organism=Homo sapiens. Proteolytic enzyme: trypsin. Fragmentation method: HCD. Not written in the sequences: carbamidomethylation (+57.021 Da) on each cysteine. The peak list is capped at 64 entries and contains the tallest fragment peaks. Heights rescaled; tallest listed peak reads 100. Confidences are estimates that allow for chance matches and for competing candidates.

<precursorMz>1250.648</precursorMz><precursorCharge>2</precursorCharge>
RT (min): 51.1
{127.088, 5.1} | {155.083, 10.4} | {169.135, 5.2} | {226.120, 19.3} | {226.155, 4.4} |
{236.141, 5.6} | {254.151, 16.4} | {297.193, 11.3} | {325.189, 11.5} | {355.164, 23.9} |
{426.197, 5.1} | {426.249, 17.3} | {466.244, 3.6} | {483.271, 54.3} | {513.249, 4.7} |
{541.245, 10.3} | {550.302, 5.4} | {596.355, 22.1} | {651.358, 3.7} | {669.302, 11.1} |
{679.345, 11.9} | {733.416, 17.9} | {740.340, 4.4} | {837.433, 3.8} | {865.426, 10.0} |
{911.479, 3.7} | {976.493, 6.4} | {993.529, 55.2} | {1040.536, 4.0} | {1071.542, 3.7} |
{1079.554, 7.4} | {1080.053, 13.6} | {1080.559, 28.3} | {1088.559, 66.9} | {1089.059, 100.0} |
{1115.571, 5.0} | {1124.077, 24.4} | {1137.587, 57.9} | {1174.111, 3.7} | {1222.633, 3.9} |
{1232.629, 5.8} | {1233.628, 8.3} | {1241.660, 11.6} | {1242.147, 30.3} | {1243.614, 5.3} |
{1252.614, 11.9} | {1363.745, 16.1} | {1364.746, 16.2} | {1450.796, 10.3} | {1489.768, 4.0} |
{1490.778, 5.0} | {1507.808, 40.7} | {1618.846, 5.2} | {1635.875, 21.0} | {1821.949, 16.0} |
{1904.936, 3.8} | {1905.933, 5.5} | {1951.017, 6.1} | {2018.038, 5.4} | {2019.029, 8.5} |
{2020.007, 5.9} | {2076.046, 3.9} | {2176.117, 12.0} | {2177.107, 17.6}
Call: GPVAPQEWQGSLLGSPYHLGPGPR [0.99]
PTMs: none
Formula: C114H170N32O32
Monoisotopic mass: 2499.2659 Da
Matched intensity: 89%
Bond coverage: 16 of 23
Protein's organism: Homo sapiens
Neutral mass: 2499.281 Da
Order not shown by the fragments: G1-P2, P5-Q6, P16-Y17, P21-R24
Interpreted peaks:
  1089.059 y20^2 13C
  1088.559 y20^2
  1137.587 y11
  993.529 y9
  483.271 y5
  1507.808 y15
  1242.147 precursor-NH3^2
  1080.559 y10
  1124.077 y21^2
  355.164 PQE internal
  596.355 y6
  1635.875 y16
  226.120 PQ internal
  733.416 y7
  2177.107 y20 13C
  426.249 y4
  254.151 b3
  1364.746 y13 13C
  1363.745 y13
  1821.949 y17
  1080.053 y20-NH3^2
  2176.117 y20
  679.345 b7
  325.189 b4
  297.193 a4
  669.302 PQEWQ internal
  155.083 b2
  1450.796 y14
  541.245 PQEW internal
  865.426 b8
  2019.029 b19 13C
  1079.554 y20-H2O^2
  236.141 b3-H2O
  1905.933 b18 13C
  550.302 b6
  2018.038 b19
  1618.846 y16-NH3
  127.088 a2
  1115.571 y21-NH3^2
  1490.778 y15-NH3
  226.155 a3
  837.433 a8
  1904.936 b18
  911.479 y17^2
  466.244 y5-NH3